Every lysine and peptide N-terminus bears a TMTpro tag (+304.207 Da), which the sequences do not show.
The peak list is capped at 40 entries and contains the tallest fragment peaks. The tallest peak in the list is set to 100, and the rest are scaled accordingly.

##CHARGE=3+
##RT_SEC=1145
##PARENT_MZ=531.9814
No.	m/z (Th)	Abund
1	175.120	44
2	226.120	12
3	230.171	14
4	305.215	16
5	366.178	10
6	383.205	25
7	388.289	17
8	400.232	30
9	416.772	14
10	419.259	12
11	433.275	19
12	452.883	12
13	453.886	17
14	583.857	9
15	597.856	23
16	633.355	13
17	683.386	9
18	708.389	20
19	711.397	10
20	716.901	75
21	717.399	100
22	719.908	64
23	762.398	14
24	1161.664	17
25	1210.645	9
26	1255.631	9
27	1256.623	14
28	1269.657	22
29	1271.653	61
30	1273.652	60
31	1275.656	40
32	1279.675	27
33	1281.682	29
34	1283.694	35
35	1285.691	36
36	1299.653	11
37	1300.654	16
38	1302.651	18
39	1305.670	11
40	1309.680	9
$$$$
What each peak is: 175.120 -> y1 +R, 400.232 -> y3 +PQ, 416.772 -> y4^2+ +K, 1161.664 -> y7 +AEE, 433.275 -> b1 +Q, 633.355 -> b3 +AE, 762.398 -> b4 +E, 597.856 -> b5^2+ +K, 383.205 -> y3-17, 305.215 -> whole tag
Sequences that fit:
* QAEEKPQR [99%]
Mods: only the fixed ones
Elemental formula: C56[13C]14H118N16[15N]4O21
Theoretical neutral mass: 1592.9131 Da
Explained intensity: 21%

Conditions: Taxonomy: Mus musculus. Sample details: run type: fraction series; material: hippocampus; fraction: 34. The proteins were cleaved with trypsin. The peptide ions were fragmented by HCD; the mass spectrometer was Orbitrap Exploris 480.